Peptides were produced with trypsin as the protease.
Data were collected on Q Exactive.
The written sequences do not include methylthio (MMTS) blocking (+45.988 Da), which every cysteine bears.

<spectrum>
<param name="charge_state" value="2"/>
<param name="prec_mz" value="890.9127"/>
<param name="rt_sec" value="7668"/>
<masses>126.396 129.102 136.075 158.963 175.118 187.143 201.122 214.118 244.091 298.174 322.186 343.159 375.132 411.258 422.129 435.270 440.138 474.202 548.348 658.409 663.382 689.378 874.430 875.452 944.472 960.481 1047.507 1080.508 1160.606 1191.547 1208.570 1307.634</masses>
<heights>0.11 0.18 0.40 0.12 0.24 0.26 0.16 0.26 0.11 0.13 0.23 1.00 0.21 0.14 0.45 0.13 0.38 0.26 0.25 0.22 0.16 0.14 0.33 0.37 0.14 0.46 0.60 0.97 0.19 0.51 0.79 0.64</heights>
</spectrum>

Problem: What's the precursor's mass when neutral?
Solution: The m/z less the proton mass (1.00728), all multiplied by 2, is 1779.811 Da.

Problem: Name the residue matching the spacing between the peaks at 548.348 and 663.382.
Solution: The observed gap, 115.034, agrees with the residue mass of aspartate (D), 115.027.

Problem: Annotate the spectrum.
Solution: y1 +R (175.118); y3 +FI (435.270); y4 +I (548.348); y5 +D (663.382); y9 (1080.508); y10 +Q (1208.570); y11 +V (1307.634); b2 +VN (214.118); b3 +E (343.159); b4 +M (474.202); y7-18 (874.430); y10-17 (1191.547); int NE (244.091); int NEM (375.132)

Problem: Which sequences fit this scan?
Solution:
1. VNEMVQGMNDDIFIR (90%)

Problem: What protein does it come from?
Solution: Proteasome component ECM29 (ECM29, P38737), residues 662 to 676.